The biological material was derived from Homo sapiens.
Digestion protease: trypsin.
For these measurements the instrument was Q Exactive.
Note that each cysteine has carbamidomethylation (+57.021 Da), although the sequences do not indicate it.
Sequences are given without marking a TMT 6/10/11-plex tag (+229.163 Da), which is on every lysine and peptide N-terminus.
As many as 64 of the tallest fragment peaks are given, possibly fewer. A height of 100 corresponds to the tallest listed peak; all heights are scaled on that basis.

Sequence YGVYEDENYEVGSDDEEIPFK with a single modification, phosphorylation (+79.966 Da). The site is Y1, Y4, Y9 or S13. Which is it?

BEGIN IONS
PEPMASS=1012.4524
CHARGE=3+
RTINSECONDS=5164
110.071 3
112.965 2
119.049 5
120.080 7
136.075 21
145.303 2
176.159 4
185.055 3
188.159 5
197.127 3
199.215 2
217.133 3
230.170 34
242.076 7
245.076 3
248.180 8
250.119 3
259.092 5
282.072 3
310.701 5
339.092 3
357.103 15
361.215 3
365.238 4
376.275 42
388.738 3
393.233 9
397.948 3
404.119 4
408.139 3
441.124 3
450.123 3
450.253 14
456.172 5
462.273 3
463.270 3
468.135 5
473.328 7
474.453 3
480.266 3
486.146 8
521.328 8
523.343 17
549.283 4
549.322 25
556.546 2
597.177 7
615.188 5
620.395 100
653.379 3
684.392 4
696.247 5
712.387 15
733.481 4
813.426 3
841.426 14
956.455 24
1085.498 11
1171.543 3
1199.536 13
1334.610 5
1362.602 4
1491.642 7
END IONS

b9 at 1362.602 and b10 at 1491.642 can be matched with the modification on S13, but not with it on Y9. For b4 at 712.387, b5 at 841.426 and b6 at 956.455, S13 gives a match and placement on Y4 gives none. Agreement with b3 at 549.322, b4 at 712.387 and b6 at 956.455 is found for S13 but not for Y1. The modified residue is S13: YGVYEDENYEVGS[+79.9663]DDEEIPFK.

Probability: 0.99
Ion assignments:
y1 376.275
y2 523.343
y3 620.395
y3^2 310.701
y4 733.481
b1 393.233
b2 450.253
b3 549.322
b4 712.387
b5 841.426
b6 956.455
b7 1085.498
b8 1199.536
b9 1362.602
b10 1491.642
a1 365.238
a3 521.328
a4 684.392
a8 1171.543
a9 1334.610
int ED 245.076
int EE 259.092
int YED 408.139
imm. F 120.080
imm. Y 136.075
intact tag 230.170